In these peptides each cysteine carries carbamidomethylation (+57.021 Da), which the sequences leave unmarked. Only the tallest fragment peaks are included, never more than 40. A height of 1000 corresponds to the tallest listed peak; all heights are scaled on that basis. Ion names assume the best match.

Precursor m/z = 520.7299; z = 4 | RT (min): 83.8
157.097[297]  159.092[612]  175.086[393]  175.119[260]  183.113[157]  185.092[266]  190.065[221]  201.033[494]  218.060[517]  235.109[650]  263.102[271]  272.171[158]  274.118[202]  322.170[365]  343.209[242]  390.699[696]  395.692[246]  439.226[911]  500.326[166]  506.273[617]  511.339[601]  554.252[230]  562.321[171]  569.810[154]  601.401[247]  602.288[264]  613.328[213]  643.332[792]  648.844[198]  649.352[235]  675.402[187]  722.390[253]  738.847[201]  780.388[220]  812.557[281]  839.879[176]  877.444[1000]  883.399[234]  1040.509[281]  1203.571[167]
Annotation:
- y_1, 175.119
- y_2, 272.171
- y_3, 343.209
- y_4, 506.273
- y_5, 643.332
- y_5²⁺, 322.170
- y_6, 780.388
- y_6²⁺, 390.699
- y_7, 877.444
- y_7²⁺, 439.226
- y_8, 1040.509
- y_9, 1203.571
- y_9²⁺, 602.288
- y_11²⁺, 738.847
- y_12²⁺, 839.879
- y_13²⁺, 883.399
- b_2, 218.060
- a_2, 190.065
- internal-PS-CO, 157.097
- internal-PS, 185.092
- internal-YA, 235.109
- internal-SW, 274.118
- immonium W, 159.092
Proposed peptides:
  GCPSW(+15.99)SWYYPHHYAPR | likely, 70%
  GCPSWSW(+15.99)YYPHHYAPR | unlikely, 5%
The peaks do not settle the modification site.

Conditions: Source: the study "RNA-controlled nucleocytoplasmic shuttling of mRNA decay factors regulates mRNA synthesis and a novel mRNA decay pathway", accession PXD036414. The sample was sourced from Saccharomyces cerevisiae. Conditions of this sample: treatment: anti-FLAG pull-down (bait Xrn1-FLAG); extract: SDS-PAGE in-gel tryptic digest. Protein cleavage by trypsin. The peptide ions were fragmented by HCD; the mass spectrometer was Q Exactive.